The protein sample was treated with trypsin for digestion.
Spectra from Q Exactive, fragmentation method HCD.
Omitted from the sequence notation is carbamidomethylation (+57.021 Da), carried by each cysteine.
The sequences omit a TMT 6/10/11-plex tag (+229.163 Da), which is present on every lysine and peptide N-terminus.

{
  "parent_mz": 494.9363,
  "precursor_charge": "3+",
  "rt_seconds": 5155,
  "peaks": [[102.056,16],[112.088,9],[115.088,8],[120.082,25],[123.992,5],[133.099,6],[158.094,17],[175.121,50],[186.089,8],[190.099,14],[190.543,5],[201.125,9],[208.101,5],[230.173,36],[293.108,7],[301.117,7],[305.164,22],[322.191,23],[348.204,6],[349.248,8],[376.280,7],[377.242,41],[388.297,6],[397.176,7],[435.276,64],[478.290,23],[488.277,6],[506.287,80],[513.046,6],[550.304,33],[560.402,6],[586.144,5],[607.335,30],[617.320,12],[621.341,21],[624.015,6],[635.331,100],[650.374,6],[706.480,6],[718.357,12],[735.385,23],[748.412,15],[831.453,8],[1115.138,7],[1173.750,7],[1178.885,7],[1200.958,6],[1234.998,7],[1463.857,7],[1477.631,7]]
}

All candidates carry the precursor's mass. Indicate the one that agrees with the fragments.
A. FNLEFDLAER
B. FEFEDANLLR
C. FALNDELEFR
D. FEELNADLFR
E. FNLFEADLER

D
Matched b and y ions by option: 3 for A, 3 for B, 3 for C, 10 for D and 2 for E.

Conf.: confident
Annotation: y1 (175.12) | y2 (322.19) | y3 (435.28) | y4 (550.30) | y5 (621.34) | y6 (735.39) | b1 (377.24) | b2 (506.29) | b3 (635.33) | b4 (748.41) | y1-NH3 (158.09) | y2-NH3 (305.16) | y6-NH3 (718.36) | b2-H2O (488.28) | b3-H2O (617.32) | a1 (349.25) | a2 (478.29) | a3 (607.34) | NA internal (186.09) | NAD internal (301.12) | immonium E (102.06) | immonium R-NH3 (112.09) | immonium F (120.08) | whole tag (230.17)